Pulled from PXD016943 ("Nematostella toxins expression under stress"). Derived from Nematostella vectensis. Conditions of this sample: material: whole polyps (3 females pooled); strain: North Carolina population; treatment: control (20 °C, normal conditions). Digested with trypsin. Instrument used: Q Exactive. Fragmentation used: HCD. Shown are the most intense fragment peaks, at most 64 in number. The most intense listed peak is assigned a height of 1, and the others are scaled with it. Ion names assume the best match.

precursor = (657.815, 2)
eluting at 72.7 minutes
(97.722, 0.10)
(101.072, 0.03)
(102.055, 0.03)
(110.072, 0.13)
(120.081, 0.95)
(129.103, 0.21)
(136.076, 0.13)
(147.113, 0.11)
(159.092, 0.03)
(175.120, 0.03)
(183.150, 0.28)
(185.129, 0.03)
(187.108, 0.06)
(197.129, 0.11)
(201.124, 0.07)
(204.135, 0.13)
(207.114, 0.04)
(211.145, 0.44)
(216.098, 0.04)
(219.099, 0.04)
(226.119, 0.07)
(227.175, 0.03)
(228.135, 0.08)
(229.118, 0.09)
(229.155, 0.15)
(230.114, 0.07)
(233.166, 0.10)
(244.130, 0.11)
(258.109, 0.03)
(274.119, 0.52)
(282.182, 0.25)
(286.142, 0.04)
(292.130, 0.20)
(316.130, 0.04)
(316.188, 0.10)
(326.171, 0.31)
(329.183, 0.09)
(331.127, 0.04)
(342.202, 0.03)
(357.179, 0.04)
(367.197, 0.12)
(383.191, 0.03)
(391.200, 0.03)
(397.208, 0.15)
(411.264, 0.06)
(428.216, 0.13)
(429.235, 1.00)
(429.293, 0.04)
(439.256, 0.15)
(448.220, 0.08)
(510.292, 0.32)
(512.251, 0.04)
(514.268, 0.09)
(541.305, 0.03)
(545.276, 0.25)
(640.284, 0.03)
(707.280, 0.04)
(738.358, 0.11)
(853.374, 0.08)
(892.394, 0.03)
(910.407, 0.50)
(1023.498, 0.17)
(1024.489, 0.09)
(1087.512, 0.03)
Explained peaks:
- y1 +K, 147.113
- y2 +G, 204.135
- y3 +Y, 367.197
- y4 +F, 514.268
- y6 +SH, 738.358
- y8 +GD, 910.407
- y9 +L, 1023.498
- y9++, 512.251
- b3 +GSF, 292.130
- y1-H2O, 129.103
- y2-NH3, 187.108
- y8-H2O, 892.394
- b3-H2O, 274.119
- internal LGD, 286.142
- H immonium, 110.072
- F immonium, 120.081
- Y immonium, 136.076
Peptide call: GSFLGDSHFYGK 99%
Modified residues: none; Calculated mass: 1313.6041 Da; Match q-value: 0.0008; Protein: methylmalonate-semialdehyde dehydrogenase (CoA acylating) (NEMVEDRAFT_v1g177644, A7RGP1); Precursor neutral mass: 1313.615 Da